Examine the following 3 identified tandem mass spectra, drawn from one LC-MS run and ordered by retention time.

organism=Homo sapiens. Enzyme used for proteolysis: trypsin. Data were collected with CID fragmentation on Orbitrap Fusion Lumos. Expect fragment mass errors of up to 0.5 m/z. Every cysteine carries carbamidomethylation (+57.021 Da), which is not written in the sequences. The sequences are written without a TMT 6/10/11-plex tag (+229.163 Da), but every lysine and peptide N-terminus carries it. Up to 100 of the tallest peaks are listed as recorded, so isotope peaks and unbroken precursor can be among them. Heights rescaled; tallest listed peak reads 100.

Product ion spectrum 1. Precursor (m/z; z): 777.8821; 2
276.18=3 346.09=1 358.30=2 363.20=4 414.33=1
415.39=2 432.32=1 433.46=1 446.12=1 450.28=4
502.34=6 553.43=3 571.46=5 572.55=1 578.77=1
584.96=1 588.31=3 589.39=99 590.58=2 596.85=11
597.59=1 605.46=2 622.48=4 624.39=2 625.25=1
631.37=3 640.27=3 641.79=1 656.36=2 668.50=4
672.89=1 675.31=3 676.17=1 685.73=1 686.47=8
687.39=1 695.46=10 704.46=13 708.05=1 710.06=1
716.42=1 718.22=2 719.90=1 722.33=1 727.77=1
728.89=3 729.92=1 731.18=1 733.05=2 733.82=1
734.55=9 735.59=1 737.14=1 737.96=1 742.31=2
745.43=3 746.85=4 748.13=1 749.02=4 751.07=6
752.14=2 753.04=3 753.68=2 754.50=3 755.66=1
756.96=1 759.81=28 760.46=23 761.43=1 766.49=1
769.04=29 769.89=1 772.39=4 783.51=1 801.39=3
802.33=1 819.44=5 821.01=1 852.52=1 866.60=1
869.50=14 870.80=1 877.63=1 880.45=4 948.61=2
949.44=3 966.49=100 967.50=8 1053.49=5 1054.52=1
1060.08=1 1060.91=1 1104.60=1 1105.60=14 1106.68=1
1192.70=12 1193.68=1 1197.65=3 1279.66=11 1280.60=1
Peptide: QGSSPPPPQSSQE - secure
Elemental formula: C62[13C]4H104N17[15N]O25
Peak labels: 276.18 y2, 363.20 y3, 450.28 y4, 675.31 y6, 772.39 y7, 869.50 y8, 966.49 y9, 1053.49 y10, 1197.65 y12, 502.34 b3, 589.39 b4, 686.47 b5, 880.45 b7, 1105.60 b9, 1192.70 b10, 1279.66 b11, 754.50 y7-H2O, 948.61 y9-H2O, 949.44 y9-NH3, 571.46 b4-H2O, 668.50 b5-H2O, 769.04 parent-H2O^2, 572.55 b4-H2O isotope, 590.58 b4 isotope, 676.17 y6 isotope, 687.39 b5 isotope, 755.66 y7-H2O isotope, 967.50 y9 isotope, 1054.52 y10 isotope, 1106.68 b9 isotope, 1193.68 b10 isotope, 1280.60 b11 isotope

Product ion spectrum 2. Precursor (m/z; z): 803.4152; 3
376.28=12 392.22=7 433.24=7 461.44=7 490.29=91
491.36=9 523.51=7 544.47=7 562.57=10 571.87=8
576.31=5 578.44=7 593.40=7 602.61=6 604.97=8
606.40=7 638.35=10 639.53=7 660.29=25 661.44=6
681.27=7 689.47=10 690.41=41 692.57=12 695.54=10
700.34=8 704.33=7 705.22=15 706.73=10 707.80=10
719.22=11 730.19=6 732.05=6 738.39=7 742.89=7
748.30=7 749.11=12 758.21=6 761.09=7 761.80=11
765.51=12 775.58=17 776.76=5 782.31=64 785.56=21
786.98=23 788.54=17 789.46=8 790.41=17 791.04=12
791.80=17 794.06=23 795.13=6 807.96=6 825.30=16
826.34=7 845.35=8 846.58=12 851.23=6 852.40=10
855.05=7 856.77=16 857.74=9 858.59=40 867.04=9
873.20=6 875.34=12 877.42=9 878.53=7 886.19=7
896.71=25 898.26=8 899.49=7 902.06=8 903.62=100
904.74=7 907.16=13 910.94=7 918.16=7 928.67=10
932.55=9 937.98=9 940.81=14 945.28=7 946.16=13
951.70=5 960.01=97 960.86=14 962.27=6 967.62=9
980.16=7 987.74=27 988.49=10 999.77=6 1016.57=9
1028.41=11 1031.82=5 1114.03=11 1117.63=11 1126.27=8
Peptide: SVYITFSDYESVQGLPAFR - probable
Elemental formula: C109[13C]4H167N24[15N]O33
Peak labels: 490.29 y4, 660.29 y6, 788.54 y7, 692.57 b4, 940.81 b6, 761.80 b11^2, 875.34 b13^2, 903.62 b14^2, 960.01 b15^2, 1117.63 b18^2, 376.28 y3-NH3, 775.58 b5-H2O, 491.36 y4 isotope, 661.44 y6 isotope, 776.76 b5-H2O isotope, 789.46 y7 isotope

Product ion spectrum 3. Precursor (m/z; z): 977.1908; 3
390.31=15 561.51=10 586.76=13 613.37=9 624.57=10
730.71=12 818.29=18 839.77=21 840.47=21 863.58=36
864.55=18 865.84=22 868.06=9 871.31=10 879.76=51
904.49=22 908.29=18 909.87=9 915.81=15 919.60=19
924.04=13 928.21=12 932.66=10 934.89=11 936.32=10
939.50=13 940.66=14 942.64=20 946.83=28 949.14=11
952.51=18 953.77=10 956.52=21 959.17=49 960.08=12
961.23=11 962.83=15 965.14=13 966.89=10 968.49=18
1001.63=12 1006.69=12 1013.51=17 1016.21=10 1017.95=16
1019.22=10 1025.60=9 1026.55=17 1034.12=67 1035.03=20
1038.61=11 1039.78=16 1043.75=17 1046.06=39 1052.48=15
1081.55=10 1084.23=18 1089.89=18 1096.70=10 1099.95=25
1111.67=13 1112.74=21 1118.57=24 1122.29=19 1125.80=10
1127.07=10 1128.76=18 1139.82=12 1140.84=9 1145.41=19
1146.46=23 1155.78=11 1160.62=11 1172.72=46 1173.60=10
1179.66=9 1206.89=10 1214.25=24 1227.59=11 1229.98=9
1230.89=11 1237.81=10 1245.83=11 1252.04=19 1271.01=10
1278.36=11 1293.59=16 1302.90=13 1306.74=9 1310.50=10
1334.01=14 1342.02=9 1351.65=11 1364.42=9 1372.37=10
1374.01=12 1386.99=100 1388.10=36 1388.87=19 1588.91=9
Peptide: CYSAEVVTLWYRPPDVLFGAK - probable
Elemental formula: C132[13C]8H211N29[15N]2O35S
Peak labels: 863.58 y6, 1172.72 y9, 839.77 y12^2, 946.83 y14^2, 1046.06 y16^2, 1271.01 y20^2, 390.31 b1, 840.47 b5, 939.50 b6, 1038.61 b7, 879.76 b12^2, 928.21 b13^2, 1034.12 b15^2, 864.55 y6 isotope, 1173.60 y9 isotope